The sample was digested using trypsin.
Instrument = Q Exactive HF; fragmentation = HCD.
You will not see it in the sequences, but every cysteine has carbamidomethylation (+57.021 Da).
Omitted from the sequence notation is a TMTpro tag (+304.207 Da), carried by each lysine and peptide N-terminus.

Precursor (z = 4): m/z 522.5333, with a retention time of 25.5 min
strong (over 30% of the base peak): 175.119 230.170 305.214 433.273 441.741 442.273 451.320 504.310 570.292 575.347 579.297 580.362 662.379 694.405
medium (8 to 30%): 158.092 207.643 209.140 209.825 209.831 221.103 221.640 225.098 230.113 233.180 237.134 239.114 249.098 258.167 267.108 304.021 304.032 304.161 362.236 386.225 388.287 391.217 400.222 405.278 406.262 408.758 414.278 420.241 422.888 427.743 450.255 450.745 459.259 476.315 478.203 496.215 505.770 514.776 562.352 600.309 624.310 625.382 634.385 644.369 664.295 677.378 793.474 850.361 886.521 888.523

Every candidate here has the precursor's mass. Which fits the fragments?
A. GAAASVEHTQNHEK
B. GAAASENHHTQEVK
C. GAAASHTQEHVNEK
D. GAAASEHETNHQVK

C; GAAASHTQEHVNEK. b and y ions matched in the spectrum: 7 for A, 6 for B, 13 for C and 6 for D.

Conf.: 99%
Labelled peaks: 451.320 -> y1; 580.362 -> y2; 694.405 -> y3; 793.474 -> y4; 362.236 -> b1; 433.273 -> b2; 504.310 -> b3; 575.347 -> b4; 662.379 -> b5; 400.222 -> b6++; 450.745 -> b7++; 514.776 -> b8++; 579.297 -> b9++; 562.352 -> y2-H2O; 677.378 -> y3-NH3; 644.369 -> b5-H2O; 391.217 -> b6-H2O++; 441.741 -> b7-H2O++; 505.770 -> b8-H2O++; 570.292 -> b9-H2O++; 405.278 -> a2; 476.315 -> a3; 634.385 -> a5; 209.140 -> int. HV-CO; 221.103 -> int. HT-H2O; 225.098 -> int. SH; 230.113 -> int. TQ; 237.134 -> int. HV; 239.114 -> int. HT; 249.098 -> int. EH-H2O; 267.108 -> int. EH; 496.215 -> int. HTQE; 305.214 -> whole tag